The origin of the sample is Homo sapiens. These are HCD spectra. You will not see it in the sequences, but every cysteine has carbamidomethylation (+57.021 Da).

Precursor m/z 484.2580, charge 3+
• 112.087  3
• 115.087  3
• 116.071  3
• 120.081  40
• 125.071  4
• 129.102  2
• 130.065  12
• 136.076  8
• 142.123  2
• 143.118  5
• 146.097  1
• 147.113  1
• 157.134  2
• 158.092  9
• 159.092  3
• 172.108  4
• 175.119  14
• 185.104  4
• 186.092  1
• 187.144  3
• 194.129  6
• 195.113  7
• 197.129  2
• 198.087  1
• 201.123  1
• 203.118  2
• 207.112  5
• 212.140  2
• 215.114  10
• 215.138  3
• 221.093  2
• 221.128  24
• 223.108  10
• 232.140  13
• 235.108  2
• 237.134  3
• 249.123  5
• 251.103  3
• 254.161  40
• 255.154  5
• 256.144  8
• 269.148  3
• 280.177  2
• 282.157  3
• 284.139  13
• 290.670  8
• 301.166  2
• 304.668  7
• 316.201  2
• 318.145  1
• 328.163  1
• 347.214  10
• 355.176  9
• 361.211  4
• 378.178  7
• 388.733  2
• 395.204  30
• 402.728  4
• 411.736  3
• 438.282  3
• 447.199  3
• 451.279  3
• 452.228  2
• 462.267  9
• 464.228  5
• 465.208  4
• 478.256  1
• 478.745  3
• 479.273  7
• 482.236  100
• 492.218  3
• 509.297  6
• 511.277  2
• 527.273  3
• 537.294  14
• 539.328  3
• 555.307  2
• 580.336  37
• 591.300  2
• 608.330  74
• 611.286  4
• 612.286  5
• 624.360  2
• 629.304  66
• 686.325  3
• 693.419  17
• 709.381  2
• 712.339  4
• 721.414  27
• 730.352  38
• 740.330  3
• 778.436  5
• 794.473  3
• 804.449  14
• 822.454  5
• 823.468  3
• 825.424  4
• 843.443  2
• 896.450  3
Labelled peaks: 112.087 = imm R-NH3 | 120.081 = imm F | 136.076 = imm Y | 158.092 = y(1)-NH3+ | 159.092 = imm W | 175.119 = y(1)+ | 187.144 = int(LT-CO) | 197.129 = int(LT-H2O) | 207.112 = int(FS-CO) | 215.114 = y(2)-NH3+ | 215.138 = int(LT) | 221.093 = int(YG) | 221.128 = int(TF-CO) | 223.108 = int(SY-CO) | 232.140 = y(2)+ | 235.108 = int(FS) | 237.134 = b(2)-NH3+ | 249.123 = int(TF) | 251.103 = int(SY) | 254.161 = b(2)+ | 256.144 = int(PW-CO) | 269.148 = b(4)++ | 284.139 = int(PW) | 304.668 = b(5)++ | 355.176 = int(PWA) | 361.211 = b(6)++ | 378.178 = y(3)-NH3+ | 395.204 = y(3)+ | 402.728 = b(7)-H2O++ | 411.736 = b(7)++ | 464.228 = y(4)-H2O+ | 465.208 = y(4)-NH3+ | 478.256 = parent-H2O+++ | 482.236 = y(4)+ | 509.297 = a(4)+ | 511.277 = int(RPWA) | 537.294 = b(4)+ | 580.336 = a(5)+ | 591.300 = b(5)-NH3+ | 608.330 = b(5)+ | 629.304 = y(5)+ | 693.419 = a(6)+ | 712.339 = y(6)-H2O+ | 721.414 = b(6)+ | 730.352 = y(6)+ | 804.449 = b(7)-H2O+ | 825.424 = y(7)-H2O+ | 843.443 = y(7)+
Top candidate: PRPWALTFSYGR, probability 0.99
Modified residues: none
Formula: C69H99N19O16
Precursor error: +0.3 ppm
Cleavages seen: 9 of 11
Organism: Homo sapiens
Observed mass: 1449.752 Da
Order not fixed by the main ion series: P1-R2, P3-W4